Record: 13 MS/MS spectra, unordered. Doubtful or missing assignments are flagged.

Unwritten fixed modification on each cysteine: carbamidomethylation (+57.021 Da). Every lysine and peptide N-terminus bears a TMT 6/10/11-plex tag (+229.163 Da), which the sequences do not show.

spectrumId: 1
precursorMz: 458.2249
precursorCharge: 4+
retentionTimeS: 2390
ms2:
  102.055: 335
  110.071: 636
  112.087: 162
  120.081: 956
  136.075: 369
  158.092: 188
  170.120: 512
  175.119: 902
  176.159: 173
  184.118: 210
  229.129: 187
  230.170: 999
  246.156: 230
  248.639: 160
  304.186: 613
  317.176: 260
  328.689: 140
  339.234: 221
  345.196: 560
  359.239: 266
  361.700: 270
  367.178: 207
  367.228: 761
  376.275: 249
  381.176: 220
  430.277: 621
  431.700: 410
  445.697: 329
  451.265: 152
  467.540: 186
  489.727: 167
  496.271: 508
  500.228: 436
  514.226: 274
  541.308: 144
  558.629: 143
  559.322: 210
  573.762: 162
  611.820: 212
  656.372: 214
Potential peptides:
#1 HEVQEHFPEALAR, carrying a calcium ion in place of two protons (+37.947 Da) at an undetermined site - high, 90%
Neutral mass: 1828.870 Da
Explained peaks:
175.119: y1
246.156: y2
359.239: y3
430.277: y4
559.322: y5
656.372: y6
328.689: y6++
367.228: b1
184.118: b1++
496.271: b2
248.639: b2++
445.697: b5++
514.226: b6++
467.540: b9+++
158.092: y1-NH3
229.129: y2-NH3
541.308: y5-H2O
339.234: a1
102.055: imm(E)
110.071: imm(H)
112.087: imm(R-NH3)
120.081: imm(F)
230.170: whole tag

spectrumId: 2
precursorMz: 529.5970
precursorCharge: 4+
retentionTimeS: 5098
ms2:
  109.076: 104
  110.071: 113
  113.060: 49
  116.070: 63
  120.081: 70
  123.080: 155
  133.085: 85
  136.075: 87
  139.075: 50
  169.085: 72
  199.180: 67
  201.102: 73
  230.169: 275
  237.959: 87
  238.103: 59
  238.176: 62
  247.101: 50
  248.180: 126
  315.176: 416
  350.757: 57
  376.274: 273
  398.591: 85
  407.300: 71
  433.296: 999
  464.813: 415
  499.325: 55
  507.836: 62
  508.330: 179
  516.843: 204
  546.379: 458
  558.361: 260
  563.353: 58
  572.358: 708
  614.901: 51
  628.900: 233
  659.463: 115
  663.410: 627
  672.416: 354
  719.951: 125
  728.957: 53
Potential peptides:
#1 KLIN(+0.98)SQISLLIGK - very high, 98%
Formula: C89[13C]12H178N19[15N]3O25
Cleavages seen: 11 of 12
Species: Mus musculus
Neutral mass: 2114.359 Da
Stretches of unproven order: K1-L2
Explained peaks:
376.274: y1
433.296: y2
546.379: y3
659.463: y4
350.757: b2++
407.300: b3++
464.813: b4++
508.330: b5++
572.358: b6++
628.900: b7++
672.416: b8++
728.957: b9++
499.325: b5-H2O++
563.353: b6-H2O++
663.410: b8-H2O++
719.951: b9-H2O++
230.169: whole tag

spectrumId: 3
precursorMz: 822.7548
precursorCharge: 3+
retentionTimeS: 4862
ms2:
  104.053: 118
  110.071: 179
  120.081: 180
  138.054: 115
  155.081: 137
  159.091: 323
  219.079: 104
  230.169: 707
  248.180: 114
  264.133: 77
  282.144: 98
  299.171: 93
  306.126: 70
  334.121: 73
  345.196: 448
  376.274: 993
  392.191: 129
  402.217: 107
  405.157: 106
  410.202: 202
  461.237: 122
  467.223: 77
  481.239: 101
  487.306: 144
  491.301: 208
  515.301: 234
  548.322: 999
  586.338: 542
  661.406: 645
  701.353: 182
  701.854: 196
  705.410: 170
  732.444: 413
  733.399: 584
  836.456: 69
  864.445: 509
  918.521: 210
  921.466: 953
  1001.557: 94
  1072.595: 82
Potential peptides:
#1 N(+0.98)GIAFMGPPSQAM(+15.99)WALGDK - very high, 98%
Formula: C105[13C]8H174N24[15N]2O31S2
Cleavages seen: 13 of 18
Species: Mus musculus
Neutral mass: 2465.243 Da
Stretches of unproven order: P8-M13
Explained peaks:
376.274: y1
491.301: y2
548.322: y3
661.406: y4
732.444: y5
918.521: y6
345.196: b1
402.217: b2
515.301: b3
586.338: b4
733.399: b5
864.445: b6
921.466: b7
1001.557: y7-CH4SO
1072.595: y8-CH4SO
487.306: a3
705.410: a5
836.456: a6
155.081: int. GP
219.079: int. AM(+15.99)
264.133: int. PPS-H2O
282.144: int. PPS
306.126: int. M(+15.99)W-CO
334.121: int. M(+15.99)W
405.157: int. AM(+15.99)W
410.202: int. PPSQ
481.239: int. PPSQA
104.053: imm(M)
120.081: imm(F)
159.091: imm(W)
230.169: whole tag

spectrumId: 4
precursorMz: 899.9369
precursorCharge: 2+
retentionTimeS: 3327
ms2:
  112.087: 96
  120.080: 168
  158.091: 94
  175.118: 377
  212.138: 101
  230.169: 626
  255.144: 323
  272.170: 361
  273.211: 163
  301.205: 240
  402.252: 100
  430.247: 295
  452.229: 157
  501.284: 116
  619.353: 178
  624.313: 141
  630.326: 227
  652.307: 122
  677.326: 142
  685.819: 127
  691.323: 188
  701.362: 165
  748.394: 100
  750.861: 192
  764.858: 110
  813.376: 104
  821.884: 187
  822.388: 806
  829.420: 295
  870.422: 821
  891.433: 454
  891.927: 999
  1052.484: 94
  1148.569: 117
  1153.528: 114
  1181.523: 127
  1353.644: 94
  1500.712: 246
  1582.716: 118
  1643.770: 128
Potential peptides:
#1 AEAEAQAEELSFPR, carrying a sodium ion in place of a proton (+21.982 Da) at an undetermined site - high, 90%
Neutral mass: 1797.859 Da
Explained peaks:
175.118: y1
272.170: y2
619.353: y5
748.394: y6
301.205: b1
430.247: b2
501.284: b3
630.326: b4
701.362: b5
829.420: b6
158.091: y1-NH3
255.144: y2-NH3
273.211: a1
402.252: a2
891.433: p-NH3++
112.087: imm(R-NH3)
120.080: imm(F)
230.169: whole tag

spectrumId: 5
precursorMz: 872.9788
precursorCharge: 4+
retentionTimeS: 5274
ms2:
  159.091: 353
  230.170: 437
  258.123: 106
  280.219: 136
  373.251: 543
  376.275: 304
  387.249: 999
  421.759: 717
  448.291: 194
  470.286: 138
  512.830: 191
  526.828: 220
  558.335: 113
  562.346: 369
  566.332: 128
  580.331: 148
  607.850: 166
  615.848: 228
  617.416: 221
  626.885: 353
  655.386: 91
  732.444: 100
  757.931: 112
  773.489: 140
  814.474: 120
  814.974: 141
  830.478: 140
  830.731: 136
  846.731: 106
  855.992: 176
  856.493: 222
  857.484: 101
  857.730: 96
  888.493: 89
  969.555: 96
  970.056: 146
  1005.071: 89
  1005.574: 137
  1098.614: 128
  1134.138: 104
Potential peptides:
#1 KADCP(+15.99)IAWANLM(+15.99)LFDYKDQLK - very low, 20%
#2 KADCPIAW(+15.99)ANLM(+15.99)LFDYKDQLK - very low, 10%
#3 KADCP(+15.99)IAW(+15.99)ANLMLFDYKDQLK - very low, 5%
#4 another sequence or form - moderate, 65%
The peaks do not settle the modification site.
Neutral mass: 3487.886 Da
Explained peaks, taking the likeliest candidate:
376.275: y1
617.416: y3
732.444: y4
626.885: y6++
757.931: y8++
814.474: y9++
773.489: b3
387.249: b3++
580.331: b6++
615.848: b7++
159.091: imm(W)
230.170: whole tag
814.974: y9++ isotope

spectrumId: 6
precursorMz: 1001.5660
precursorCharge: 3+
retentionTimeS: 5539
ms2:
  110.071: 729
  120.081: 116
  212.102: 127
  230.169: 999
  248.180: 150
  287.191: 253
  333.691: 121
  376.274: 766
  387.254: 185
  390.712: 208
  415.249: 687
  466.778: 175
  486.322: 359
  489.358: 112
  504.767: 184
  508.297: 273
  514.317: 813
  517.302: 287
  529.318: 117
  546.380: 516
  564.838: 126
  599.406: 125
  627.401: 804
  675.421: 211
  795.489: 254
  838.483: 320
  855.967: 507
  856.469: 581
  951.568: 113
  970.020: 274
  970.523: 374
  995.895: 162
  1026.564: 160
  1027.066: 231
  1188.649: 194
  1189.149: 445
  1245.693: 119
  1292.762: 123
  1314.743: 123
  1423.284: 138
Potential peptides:
#1 GQVLPAHTLLNTVDVELIYEGIK plus a sodium ion in place of a proton (+21.982 Da), site not determined - high, 90%
Species: Mus musculus
Neutral mass: 3001.676 Da
Explained peaks:
376.274: y1
489.358: y2
546.380: y3
675.421: y4
838.483: y5
951.568: y6
1292.762: y9
1188.649: y19++
287.191: b1
415.249: b2
514.317: b3
627.401: b4
795.489: b6
466.778: b7++
517.302: b8++
855.967: b14++
970.020: b16++
1026.564: b17++
1027.066: y16-H2O++
508.297: b8-H2O++
564.838: b9-H2O++
387.254: a2
486.322: a3
599.406: a4
995.895: p-NH3+++
110.071: imm(H)
230.169: whole tag
856.469: b14++ isotope
970.523: b16++ isotope
1189.149: y19++ isotope

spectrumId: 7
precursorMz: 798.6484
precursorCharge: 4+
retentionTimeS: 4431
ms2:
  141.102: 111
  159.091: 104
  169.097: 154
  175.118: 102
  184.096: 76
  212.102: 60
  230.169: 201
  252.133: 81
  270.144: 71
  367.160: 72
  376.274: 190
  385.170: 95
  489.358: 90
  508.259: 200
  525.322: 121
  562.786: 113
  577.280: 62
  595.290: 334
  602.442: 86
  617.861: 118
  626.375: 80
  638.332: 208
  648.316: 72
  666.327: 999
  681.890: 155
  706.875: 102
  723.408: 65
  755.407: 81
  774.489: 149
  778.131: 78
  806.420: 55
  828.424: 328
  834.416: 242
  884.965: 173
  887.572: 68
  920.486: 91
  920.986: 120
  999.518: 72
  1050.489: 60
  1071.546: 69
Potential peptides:
#1 YDSAPATDGSGTALGWTVAW(+31.99)KNNYR - very low, 30%
#2 another sequence or form - moderate, 70%
Neutral mass: 3190.564 Da
Explained peaks:
175.118: y1
706.875: y9++
828.424: y11++
884.965: y12++
920.486: y13++
999.518: y15++
1071.546: y17++
508.259: b2
595.290: b3
666.327: b4
834.416: b6
1050.489: b8
562.786: y6-NH3++
577.280: b3-H2O
648.316: b4-H2O
638.332: a4
806.420: a6
141.102: int. AP-CO
169.097: int. AP
252.133: int. PAT-H2O
270.144: int. PAT
385.170: int. PATD
159.091: imm(W)
230.169: whole tag
920.986: y13++ isotope

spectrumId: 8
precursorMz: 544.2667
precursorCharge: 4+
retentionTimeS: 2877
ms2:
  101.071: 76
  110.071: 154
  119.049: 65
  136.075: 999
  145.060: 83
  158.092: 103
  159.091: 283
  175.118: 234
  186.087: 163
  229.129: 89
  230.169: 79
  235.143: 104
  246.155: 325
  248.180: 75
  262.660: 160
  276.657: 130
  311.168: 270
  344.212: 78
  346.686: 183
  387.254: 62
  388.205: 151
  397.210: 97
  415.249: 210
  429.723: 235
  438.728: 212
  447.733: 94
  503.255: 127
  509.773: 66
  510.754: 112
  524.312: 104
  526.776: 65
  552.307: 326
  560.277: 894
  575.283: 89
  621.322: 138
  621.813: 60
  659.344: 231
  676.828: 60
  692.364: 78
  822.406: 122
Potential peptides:
#1 NAHS(-18.01)ATTWSGQYVGGAEAR - high, 90%
Formula: C91[13C]4H141N28[15N]O30
Cleavages seen: 13 of 18
Species: Streptomyces avidinii
Neutral mass: 2173.038 Da
Stretches of unproven order: W8-Q11, G15-E17
Explained peaks:
175.118: y1
246.155: y2
503.255: y5
560.277: y6
659.344: y7
822.406: y8
344.212: b1
415.249: b2
552.307: b3
276.657: b3++
621.322: b4
311.168: b4++
692.364: b5
346.686: b5++
397.210: b6++
447.733: b7++
676.828: b11++
158.092: y1-NH3
229.129: y2-NH3
388.205: b6-H2O++
438.728: b7-H2O++
575.283: b9-H2O++
387.254: a2
524.312: a3
145.060: int. SG
186.087: int. GQ
101.071: imm(Q)
110.071: imm(H)
136.075: imm(Y)
159.091: imm(W)
230.169: whole tag

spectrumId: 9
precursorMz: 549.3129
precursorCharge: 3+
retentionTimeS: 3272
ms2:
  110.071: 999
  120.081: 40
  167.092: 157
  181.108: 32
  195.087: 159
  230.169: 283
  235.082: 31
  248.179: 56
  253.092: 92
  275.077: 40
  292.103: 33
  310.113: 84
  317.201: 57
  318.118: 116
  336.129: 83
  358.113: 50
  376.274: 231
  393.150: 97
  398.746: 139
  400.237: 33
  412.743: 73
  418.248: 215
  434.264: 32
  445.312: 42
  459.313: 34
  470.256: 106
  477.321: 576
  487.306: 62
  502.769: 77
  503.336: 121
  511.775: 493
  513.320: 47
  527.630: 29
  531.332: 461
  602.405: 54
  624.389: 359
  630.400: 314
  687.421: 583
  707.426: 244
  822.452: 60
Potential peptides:
#1 STLVGHDT(-18.01)FTK - high, 90%
Formula: C69[13C]8H122N16[15N]2O21
Cleavages seen: 10 of 10
Species: Streptomyces avidinii
Neutral mass: 1644.917 Da
Stretches of unproven order: none
Explained peaks:
376.274: y1
477.321: y2
624.389: y3
707.426: y4
822.452: y5
317.201: b1
418.248: b2
531.332: b3
630.400: b4
687.421: b5
412.743: b6++
470.256: b7++
511.775: b8++
459.313: y2-H2O
400.237: b2-H2O
513.320: b3-H2O
502.769: b8-H2O++
503.336: a3
602.405: a4
167.092: int. GH-CO
195.087: int. GH
253.092: int. HD
310.113: int. GHD
318.118: int. HDT(-18.01)-H2O
336.129: int. HDT(-18.01)
393.150: int. GHDT(-18.01)
110.071: imm(H)
120.081: imm(F)
230.169: whole tag

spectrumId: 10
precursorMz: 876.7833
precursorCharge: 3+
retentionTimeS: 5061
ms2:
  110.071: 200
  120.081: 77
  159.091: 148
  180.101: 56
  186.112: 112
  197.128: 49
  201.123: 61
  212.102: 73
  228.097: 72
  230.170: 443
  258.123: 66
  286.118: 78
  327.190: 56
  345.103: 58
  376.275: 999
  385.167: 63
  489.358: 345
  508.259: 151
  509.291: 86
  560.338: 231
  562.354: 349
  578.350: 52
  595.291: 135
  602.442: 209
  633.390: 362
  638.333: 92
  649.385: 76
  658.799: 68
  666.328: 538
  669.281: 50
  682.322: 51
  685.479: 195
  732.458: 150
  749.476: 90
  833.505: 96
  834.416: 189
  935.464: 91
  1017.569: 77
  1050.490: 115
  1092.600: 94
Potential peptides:
#1 YDSAPATDGSGTALGW(+15.99)TVAWK - moderate, 75%
#2 another sequence or form - very low, 25%
Neutral mass: 2627.328 Da
Explained peaks:
376.275: y1
562.354: y2
633.390: y3
732.458: y4
833.505: y5
1092.600: y7
508.259: b2
595.291: b3
666.328: b4
834.416: b6
935.464: b7
1050.490: b8
1017.569: y6-H2O
509.291: y6-H2O++
638.333: a4
201.123: int. TV
258.123: int. AW
385.167: int. PATD
159.091: imm(W)
230.170: whole tag

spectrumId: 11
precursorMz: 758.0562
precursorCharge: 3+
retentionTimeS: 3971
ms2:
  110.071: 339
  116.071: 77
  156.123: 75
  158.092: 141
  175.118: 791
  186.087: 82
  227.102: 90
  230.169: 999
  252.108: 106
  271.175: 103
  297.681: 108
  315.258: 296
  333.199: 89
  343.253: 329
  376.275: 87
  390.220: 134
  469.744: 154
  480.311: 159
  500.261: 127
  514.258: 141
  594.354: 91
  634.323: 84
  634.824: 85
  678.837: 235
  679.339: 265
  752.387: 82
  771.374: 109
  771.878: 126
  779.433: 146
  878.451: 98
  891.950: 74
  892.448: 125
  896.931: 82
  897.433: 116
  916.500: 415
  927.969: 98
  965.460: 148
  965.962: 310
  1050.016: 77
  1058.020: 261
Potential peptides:
#1 IHNANPELTDGQIQAMLR, carrying a sodium ion in place of a proton (+21.982 Da) at an undetermined site - high, 90%
Species: Mus musculus
Neutral mass: 2271.147 Da
Explained peaks:
175.118: y1
916.500: y8
896.931: y16++
965.460: y17++
343.253: b1
480.311: b2
594.354: b3
297.681: b3++
333.199: b4++
779.433: b5
390.220: b5++
514.258: b7++
678.837: b10++
771.374: b12++
891.950: b14++
158.092: y1-NH3
271.175: y2-NH3
315.258: a1
752.387: p-NH3+++
186.087: int. NA
252.108: int. HN
110.071: imm(H)
230.169: whole tag
679.339: b10++ isotope
771.878: b12++ isotope
892.448: b14++ isotope
897.433: y16++ isotope
965.962: y17++ isotope

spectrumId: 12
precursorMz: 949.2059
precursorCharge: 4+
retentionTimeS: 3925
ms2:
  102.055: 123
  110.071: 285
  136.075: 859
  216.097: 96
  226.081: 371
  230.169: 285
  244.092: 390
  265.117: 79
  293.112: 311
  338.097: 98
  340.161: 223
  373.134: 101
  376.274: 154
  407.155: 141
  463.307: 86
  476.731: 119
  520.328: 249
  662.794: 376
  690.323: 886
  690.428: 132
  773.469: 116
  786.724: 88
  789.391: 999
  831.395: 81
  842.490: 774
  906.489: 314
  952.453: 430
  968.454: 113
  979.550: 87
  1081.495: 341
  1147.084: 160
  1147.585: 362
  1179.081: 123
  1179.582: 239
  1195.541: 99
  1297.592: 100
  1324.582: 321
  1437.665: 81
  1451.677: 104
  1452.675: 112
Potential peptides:
#1 SGNSDVYENEIPGGQYTNLHFQAHS(-18.01)M(+15.99)GLGSK - low, 40%
#2 another sequence or form - low, 60%
Neutral mass: 3792.794 Da
Explained peaks:
376.274: y1
463.307: y2
520.328: y3
690.428: y5
906.489: y7
1179.081: y20++
690.323: b5
789.391: b6
952.453: b7
1081.495: b8
1195.541: b9
1324.582: b10
1437.665: b11
773.469: y6-CH4SO
842.490: y7-CH4SO
979.550: y8-CH4SO
1147.084: y20-CH4SO++
216.097: int. TN
226.081: int. EN-H2O
244.092: int. EN
265.117: int. YT
293.112: int. YE
340.161: int. PGGQ
373.134: int. ENE
407.155: int. YEN
102.055: imm(E)
110.071: imm(H)
136.075: imm(Y)
230.169: whole tag
1147.585: y20-CH4SO++ isotope
1179.582: y20++ isotope

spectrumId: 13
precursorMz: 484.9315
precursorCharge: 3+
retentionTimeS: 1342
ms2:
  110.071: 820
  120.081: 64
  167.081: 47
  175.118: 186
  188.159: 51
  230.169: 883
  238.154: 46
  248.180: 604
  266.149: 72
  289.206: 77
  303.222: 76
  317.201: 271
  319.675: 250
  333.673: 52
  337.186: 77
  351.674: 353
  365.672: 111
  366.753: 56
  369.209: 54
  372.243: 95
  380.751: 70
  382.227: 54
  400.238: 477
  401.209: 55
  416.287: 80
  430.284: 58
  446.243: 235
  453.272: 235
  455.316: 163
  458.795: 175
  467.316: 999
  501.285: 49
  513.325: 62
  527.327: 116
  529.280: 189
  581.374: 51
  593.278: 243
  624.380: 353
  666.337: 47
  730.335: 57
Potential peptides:
#1 SEM(+15.99)HVPS(-18.01)VALR - high, 85%
#2 another sequence or form - very low, 15%
Formula: C60[13C]4H106N17[15N]O18S
Cleavages seen: 7 of 10
Neutral mass: 1451.773 Da
Stretches of unproven order: S7-L10
Explained peaks:
175.118: y1
527.327: y5
624.380: y6
317.201: b1
446.243: b2
593.278: b3
730.335: b4
365.672: b4++
529.280: b3-CH4SO
666.337: b4-CH4SO
289.206: a1
266.149: int. VPS(-18.01)
337.186: int. PS(-18.01)VA
110.071: imm(H)
230.169: whole tag

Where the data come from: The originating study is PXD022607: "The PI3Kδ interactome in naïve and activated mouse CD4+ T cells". The sample was prepared from Mus musculus. Sample conditions: material: CD4+ T cell blasts; extract: streptavidin affinity purification; mixed: p110δ-AviTag vs control pull-down, unstimulated vs TCR-stimulated. Proteins were cut into peptides with trypsin. The instrument in this experiment was Q Exactive Plus; ions were fragmented by HCD.